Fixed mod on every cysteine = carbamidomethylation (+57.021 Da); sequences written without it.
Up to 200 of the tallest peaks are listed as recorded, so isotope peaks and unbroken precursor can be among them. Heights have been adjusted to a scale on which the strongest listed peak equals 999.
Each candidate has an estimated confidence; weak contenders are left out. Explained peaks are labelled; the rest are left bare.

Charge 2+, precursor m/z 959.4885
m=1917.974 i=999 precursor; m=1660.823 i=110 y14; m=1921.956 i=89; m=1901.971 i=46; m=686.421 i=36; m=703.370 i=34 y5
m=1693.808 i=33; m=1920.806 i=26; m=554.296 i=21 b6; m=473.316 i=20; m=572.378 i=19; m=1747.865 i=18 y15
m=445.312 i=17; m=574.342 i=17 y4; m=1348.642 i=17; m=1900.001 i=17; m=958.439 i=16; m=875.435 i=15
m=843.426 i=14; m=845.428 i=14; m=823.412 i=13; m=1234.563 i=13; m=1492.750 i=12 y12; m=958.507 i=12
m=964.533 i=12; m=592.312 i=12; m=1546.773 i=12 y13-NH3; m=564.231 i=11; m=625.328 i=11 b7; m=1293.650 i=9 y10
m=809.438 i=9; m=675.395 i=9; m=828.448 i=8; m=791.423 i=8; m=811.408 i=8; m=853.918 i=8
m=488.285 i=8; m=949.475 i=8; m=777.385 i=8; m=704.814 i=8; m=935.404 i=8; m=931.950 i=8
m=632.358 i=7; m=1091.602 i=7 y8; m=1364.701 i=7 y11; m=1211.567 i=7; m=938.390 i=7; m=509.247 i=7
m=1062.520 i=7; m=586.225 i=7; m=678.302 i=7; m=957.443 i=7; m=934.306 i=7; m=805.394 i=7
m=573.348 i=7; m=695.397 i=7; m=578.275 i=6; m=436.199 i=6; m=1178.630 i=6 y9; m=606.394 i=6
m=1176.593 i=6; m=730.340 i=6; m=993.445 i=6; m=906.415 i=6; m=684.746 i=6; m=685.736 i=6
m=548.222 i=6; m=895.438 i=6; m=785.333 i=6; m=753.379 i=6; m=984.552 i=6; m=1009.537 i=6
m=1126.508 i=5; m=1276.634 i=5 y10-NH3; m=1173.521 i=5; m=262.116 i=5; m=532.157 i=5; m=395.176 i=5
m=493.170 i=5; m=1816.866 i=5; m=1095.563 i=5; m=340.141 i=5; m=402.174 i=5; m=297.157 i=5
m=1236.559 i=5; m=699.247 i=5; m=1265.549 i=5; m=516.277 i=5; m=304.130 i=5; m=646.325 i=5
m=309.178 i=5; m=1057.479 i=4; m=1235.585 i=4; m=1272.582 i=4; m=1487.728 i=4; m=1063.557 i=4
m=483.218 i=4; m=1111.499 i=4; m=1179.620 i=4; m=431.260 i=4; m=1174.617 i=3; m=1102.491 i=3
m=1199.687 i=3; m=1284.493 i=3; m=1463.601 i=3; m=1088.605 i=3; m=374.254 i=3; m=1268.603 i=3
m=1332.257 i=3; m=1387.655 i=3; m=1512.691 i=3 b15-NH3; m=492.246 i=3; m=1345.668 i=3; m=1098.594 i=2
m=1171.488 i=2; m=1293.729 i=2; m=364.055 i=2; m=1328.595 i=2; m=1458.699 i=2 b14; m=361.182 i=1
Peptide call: GLSPAQADSQFLENAK[+86.0368]R - 35%
Neutral mass: 1916.962 Da

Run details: Derived from Mus musculus. Recorded for this sample: material: kidney. Protease used: trypsin. The experiment used timsTOF Pro as its mass spectrometer. Fragment m/z values are singly charged equivalents where a charge could be assigned, and as recorded otherwise.